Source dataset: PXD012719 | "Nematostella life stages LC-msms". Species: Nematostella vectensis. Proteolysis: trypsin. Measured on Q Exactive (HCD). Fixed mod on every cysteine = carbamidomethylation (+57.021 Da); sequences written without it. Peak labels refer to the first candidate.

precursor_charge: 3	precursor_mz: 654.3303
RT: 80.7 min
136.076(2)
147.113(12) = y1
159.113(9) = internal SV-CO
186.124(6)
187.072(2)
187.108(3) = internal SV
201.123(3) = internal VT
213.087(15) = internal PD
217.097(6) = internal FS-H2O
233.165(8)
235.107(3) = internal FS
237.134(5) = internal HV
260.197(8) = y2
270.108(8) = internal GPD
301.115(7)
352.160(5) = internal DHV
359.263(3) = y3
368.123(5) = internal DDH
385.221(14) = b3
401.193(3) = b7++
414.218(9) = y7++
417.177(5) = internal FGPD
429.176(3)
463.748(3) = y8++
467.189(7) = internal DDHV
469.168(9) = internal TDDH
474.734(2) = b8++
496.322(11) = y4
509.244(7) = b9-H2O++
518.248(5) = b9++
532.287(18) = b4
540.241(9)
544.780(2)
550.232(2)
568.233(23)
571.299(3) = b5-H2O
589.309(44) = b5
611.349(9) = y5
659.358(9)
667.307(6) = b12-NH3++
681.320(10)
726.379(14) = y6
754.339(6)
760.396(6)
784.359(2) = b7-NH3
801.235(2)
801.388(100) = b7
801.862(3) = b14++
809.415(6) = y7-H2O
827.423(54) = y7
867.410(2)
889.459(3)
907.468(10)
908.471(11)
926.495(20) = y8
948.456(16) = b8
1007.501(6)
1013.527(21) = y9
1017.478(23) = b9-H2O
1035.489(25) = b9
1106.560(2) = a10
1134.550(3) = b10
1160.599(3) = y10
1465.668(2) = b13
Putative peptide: RVEFGPDFSVTDDHVIK 99%
PTMs: none; Chemical formula: C88H133N23O28; Precursor error: +0.0 ppm; Share of listed intensity explained: 80%; Organism: Nematostella vectensis; Order not fixed by the main ion series: R1-E3, P6-D7